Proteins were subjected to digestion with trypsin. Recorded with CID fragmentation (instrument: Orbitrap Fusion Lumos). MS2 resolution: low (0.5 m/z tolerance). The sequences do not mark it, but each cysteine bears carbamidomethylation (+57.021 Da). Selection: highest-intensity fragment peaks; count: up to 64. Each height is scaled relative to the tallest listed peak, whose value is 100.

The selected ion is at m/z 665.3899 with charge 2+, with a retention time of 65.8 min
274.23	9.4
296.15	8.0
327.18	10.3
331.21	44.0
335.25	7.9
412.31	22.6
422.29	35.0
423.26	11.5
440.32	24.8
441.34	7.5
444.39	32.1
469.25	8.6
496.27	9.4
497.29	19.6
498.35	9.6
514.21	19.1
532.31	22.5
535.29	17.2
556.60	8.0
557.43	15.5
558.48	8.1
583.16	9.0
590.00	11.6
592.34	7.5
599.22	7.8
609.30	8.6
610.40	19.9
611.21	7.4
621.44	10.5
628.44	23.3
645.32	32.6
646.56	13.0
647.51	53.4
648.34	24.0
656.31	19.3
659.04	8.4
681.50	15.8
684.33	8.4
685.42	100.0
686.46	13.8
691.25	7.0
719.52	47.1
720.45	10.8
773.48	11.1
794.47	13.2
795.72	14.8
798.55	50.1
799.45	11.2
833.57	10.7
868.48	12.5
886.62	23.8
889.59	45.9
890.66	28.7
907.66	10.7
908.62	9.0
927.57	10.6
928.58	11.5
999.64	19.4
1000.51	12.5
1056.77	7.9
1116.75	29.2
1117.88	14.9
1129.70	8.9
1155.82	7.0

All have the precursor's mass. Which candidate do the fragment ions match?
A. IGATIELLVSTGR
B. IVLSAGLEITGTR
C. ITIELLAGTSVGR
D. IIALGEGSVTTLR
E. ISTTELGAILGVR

(E)

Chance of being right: 99%
Peaks accounted for: 331.21 is y_3 +GVR | 444.39 is y_4 +L | 557.43 is y_5 +I | 628.44 is y_6 +A | 685.42 is y_7 +G | 798.55 is y_8 +L | 927.57 is y_9 +E | 1129.70 is y_11 +TT | 532.31 is b_5 | 645.32 is b_6 +L | 773.48 is b_8 +GA | 886.62 is b_9 +I | 999.64 is b_10 +L | 1056.77 is b_11 +G | 1155.82 is b_12 +V | 514.21 is b_5-H2O | 684.33 is b_7-H2O | 868.48 is b_9-H2O | 274.23 is y_2 or a_3 | 656.31 is precursor-H2O²⁺ | 686.46 is y_7+i | 799.45 is y_8+i | 1000.51 is b_10+i